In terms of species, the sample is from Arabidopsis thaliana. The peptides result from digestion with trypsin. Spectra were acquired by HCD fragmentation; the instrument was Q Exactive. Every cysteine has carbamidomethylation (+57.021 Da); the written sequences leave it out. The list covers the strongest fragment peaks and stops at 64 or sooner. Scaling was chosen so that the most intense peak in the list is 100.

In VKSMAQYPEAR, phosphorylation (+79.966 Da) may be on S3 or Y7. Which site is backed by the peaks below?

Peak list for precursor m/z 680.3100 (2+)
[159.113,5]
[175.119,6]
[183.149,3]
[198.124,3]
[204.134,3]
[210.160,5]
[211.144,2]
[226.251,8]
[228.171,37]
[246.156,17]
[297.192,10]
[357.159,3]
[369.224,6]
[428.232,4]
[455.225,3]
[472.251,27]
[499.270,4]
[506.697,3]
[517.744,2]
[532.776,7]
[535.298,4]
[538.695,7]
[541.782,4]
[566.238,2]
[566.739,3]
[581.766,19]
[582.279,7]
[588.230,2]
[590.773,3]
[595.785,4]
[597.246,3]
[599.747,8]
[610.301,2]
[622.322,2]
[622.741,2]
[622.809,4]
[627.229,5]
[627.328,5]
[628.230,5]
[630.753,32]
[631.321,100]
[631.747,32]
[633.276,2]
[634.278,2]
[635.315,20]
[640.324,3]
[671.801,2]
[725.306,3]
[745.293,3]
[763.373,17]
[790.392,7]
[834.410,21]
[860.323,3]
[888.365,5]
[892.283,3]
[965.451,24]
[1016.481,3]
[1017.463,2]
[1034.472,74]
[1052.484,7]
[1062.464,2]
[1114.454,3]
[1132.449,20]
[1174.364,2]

Ion(s) y(5) at 635.315, y(7) at 834.410 and y(8) at 965.451: match for S3, no match for Y7. The modified residue is S3: VKS[Phospho]MAQYPEAR.

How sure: 0.99
Assignments: y(1) 175.12; b(2)-H2O 210.16; b(2)-NH3 211.14; b(2) 228.17; y(2) 246.16; b(3)-H3PO4 297.19; b(4)-H3PO4 428.23; y(4)-NH3 455.23; y(4) 472.25; b(5)-H3PO4 499.27; y(9)-H3PO4 2+ 517.74; b(5) 597.25; b(6)-H3PO4 627.33; precursor-H3PO4 2+ 631.32; y(5) 635.32; precursor-NH3 2+ 671.80; b(6) 725.31; y(6) 763.37; b(7)-H3PO4 790.39; y(7) 834.41; b(7) 888.37; y(8) 965.45; b(9)-H3PO4 1016.48; y(9)-H3PO4 1034.47; b(9) 1114.45; y(9) 1132.45